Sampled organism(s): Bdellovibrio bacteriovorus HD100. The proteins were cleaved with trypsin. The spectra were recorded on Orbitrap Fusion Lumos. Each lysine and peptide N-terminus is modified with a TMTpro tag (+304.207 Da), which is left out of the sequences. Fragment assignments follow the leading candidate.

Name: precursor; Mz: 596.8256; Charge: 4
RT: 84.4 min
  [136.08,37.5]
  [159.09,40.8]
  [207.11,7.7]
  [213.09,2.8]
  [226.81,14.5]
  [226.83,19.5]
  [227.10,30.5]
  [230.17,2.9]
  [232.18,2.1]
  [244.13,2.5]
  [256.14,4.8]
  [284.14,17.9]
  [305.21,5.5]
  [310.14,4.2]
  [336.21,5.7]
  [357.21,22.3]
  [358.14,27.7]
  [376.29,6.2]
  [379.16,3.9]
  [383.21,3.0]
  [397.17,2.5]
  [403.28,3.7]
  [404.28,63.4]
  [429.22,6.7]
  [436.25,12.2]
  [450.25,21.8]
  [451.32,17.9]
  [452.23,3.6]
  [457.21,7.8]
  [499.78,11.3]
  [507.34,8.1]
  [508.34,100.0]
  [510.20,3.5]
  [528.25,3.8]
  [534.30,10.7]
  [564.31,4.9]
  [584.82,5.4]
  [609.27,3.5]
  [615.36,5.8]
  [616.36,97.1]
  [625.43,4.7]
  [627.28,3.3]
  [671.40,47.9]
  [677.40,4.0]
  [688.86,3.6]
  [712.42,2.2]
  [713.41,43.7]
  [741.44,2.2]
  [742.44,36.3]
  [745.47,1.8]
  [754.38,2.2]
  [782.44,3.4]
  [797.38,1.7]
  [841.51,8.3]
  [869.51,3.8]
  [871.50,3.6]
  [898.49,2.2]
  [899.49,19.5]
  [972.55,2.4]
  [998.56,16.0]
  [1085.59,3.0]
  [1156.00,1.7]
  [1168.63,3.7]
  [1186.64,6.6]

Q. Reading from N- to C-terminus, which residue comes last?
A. That is lysine (K).

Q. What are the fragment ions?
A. y1 +K (451.32), y2 +G (508.34), y3 +Y (671.40), y3 2+ (336.21), y4 +A (742.44), y5 +V (841.51), y6 +M (972.55), b1 +V (404.28), b3 +PD (616.36), b4 +P (713.41), b5 +W (899.49), b6 +V (998.56), b7 +S (1085.59), b8 +T (1186.64), b8-H2O (1168.63), a1 (376.29), a5 (871.50), internal-PD (213.09), internal-PE (227.10), internal-PW-CO (256.14), internal-PW (284.14), internal-PDP (310.14), internal-PEM (358.14), internal-PWV (383.21), internal-PEMV (457.21), internal-PEMVA (528.25), immonium Y (136.08), immonium W (159.09), tag ion (305.21)

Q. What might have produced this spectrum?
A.
1. VPDPWVSTPEMVAYGK: very high, 99%

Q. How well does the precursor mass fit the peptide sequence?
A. The calculated value is m/z 596.8259, and the resulting error is -0.4 ppm.

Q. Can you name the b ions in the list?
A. b1, b3, b4, b5, b6, b7 and b8.